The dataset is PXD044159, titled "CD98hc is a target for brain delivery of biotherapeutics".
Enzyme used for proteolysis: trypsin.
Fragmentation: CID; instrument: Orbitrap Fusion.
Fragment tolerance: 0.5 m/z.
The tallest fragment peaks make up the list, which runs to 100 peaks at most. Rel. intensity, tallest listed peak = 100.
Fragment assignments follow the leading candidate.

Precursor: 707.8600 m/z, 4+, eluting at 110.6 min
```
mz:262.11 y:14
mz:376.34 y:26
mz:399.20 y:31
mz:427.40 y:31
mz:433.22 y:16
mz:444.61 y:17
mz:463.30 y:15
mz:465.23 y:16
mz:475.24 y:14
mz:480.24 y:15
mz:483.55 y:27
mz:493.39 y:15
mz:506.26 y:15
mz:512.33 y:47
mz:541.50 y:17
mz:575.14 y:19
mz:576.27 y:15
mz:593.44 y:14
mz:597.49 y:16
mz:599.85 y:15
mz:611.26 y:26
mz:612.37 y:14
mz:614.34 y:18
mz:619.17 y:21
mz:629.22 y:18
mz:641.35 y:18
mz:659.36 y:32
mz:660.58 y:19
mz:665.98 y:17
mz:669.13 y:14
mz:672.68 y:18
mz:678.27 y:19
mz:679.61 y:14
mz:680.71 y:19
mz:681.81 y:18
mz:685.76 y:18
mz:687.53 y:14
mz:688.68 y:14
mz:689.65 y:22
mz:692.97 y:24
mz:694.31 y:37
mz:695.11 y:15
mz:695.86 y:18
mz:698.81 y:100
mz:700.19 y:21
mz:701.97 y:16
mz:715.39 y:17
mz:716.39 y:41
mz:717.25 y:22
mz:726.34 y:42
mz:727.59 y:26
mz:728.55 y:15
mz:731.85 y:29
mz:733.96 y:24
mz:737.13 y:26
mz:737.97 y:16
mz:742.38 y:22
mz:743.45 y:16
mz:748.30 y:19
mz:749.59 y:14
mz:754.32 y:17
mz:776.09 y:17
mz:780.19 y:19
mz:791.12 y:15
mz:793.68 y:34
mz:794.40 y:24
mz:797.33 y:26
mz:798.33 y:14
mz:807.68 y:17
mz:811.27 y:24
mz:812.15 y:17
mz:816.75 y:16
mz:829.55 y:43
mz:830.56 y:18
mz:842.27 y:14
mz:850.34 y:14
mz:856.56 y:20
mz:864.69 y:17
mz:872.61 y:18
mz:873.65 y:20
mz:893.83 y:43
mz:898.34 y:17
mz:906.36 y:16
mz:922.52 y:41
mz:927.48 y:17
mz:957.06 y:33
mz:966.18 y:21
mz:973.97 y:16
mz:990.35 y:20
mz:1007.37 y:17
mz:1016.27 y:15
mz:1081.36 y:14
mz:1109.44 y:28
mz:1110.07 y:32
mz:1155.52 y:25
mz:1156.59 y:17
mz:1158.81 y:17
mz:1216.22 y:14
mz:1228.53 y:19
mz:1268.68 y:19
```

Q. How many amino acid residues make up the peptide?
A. The peptide has 24 residues.

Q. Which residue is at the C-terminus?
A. Arginine (R)

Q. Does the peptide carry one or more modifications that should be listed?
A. Yes (a TMT 6/10/11-plex tag on the N-terminus).

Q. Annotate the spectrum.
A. y2 at 262.11, y3 at 399.20, b2 at 506.26, y4 at 512.33, y5 at 611.26, y13^2 at 678.27, y20^3 at 694.31, y6 at 726.34, b4 at 748.30, b12^2 at 793.68, y7 at 797.33, y7 M+1 at 798.33, y15^2 at 811.27, b13^2 at 829.55, b14^2 at 893.83, y8 at 898.34, b6 at 906.36, b15^2 at 922.52, b16-18^2 at 957.06, b16^2 at 966.18, b19^2 at 1109.44

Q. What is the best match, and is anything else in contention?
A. [+229.1629]-YLLEGTAETHELAEGSTADVLHSR, secure

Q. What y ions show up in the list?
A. y2, y3, y4, y5, y6, y7, y8, y13, y15 and y20.

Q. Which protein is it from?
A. Intermembrane lipid transfer protein VPS13C (VPS13C, Q709C8), residues 2682 to 2705.

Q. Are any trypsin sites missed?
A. Count: 0.

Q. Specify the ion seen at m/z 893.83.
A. The peak at m/z 893.83 comes from b14^2, that is, the first 14 residues (YLLEGTAETHELAE), charge 2+.